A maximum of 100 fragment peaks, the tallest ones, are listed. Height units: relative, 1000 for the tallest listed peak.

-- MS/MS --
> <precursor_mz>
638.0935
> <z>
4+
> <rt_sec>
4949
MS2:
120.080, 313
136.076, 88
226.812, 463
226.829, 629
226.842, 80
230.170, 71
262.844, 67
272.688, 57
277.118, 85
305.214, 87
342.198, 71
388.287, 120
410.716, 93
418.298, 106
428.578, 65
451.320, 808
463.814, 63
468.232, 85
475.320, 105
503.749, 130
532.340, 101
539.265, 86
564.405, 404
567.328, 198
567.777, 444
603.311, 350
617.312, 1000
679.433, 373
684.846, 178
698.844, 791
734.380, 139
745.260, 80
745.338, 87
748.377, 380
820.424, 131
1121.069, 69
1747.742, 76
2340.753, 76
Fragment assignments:
- y1 +K[TMTpro], 451.320
- y2 +L, 564.405
- y3 +D, 679.433
- b4, 820.424
- b4 2+, 410.716
- b5 2+ +N[Deamidated], 468.232
- b6 2+ +A, 503.749
- b7 2+ +A, 539.265
- b8 2+ +G, 567.777
- b9 2+ +V, 617.312
- b10 2+ +Y, 698.844
- b11 2+ +V, 748.377
- internal FE, 277.118
- imm. F, 120.080
- imm. Y, 136.076
- cleaved tag, 305.214
Candidate peptides:
  [TMTpro]-NTYHN[Deamidated]AAGVYVFEVDLK[TMTpro] (prob. 98%)
Mods: a TMTpro tag on the N-terminus, deamidation on N5 and a TMTpro tag on K17; Elemental formula: C105[13C]14H179N23[15N]4O34; Precursor error: -0.4 ppm; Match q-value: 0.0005; Protein's organism: Bdellovibrio bacteriovorus; Observed mass: 2548.345 Da

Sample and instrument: Enzymatic digestion was performed using trypsin. Spectra were acquired on Orbitrap Fusion Lumos.